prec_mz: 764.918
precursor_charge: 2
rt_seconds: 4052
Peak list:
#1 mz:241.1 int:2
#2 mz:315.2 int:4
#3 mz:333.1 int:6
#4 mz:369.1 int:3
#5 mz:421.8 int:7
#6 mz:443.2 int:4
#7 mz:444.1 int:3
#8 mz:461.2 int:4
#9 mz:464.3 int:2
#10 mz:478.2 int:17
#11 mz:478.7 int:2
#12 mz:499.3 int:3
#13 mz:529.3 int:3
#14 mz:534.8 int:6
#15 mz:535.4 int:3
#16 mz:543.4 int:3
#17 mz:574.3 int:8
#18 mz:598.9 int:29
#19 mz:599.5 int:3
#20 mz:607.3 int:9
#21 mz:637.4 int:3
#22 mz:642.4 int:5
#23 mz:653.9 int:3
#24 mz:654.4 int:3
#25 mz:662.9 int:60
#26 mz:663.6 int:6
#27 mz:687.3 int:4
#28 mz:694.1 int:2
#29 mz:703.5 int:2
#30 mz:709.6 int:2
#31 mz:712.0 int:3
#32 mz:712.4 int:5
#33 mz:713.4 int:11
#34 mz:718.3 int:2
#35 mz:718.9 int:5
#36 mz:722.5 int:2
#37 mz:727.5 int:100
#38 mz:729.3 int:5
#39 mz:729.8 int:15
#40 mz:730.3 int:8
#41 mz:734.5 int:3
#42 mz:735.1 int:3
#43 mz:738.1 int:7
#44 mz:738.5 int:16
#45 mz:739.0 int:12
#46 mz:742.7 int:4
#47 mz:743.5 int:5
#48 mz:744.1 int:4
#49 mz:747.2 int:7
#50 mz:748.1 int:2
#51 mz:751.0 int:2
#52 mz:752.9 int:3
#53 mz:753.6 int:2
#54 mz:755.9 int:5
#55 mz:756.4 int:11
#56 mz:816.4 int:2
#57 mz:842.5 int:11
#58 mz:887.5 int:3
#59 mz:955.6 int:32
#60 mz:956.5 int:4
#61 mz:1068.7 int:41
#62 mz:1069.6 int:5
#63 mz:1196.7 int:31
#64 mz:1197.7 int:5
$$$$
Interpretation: [+304.2071]-SHIAEILQQEG
Certainty: very high, 99%
Lower-ranked matches: n/a
Formula: C60[13C]7H110N16[15N]2O22 | Calculated mass: 1527.8218 Da | Intensity explained: 66% | Bonds covered: 9 of 10 | Species: Streptomyces formicae | Neutral mass: 1527.821 Da | Cleavage: one end was not made by the enzyme | Stretches of unproven order: S1-H2
Ion assignments: y3-H2O 315.2, y3 333.1, y4-H2O 443.2, y4 461.2, b6 2+ 478.2, b2 529.3, y5 574.3, b8 2+ 598.9, b3 642.4, b9 2+ 662.9, y6 687.3, b4 713.4, b10 2+ 727.5, y7 816.4, b5 842.5, y8 887.5, b6 955.6, b6 iso1 956.5, b7 1068.7, b7 iso1 1069.6, b8 1196.7, b8 iso1 1197.7

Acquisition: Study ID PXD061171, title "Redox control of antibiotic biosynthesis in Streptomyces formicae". Organism of origin: Streptomyces formicae. The sample: material: whole-cell biomass; medium: SFM agar; time: 5 days growth. Proteins were subjected to digestion with trypsin. The peptide ions were fragmented by CID; the mass spectrometer was Orbitrap Eclipse. Low-resolution MS/MS; allow 0.5 m/z on fragment masses.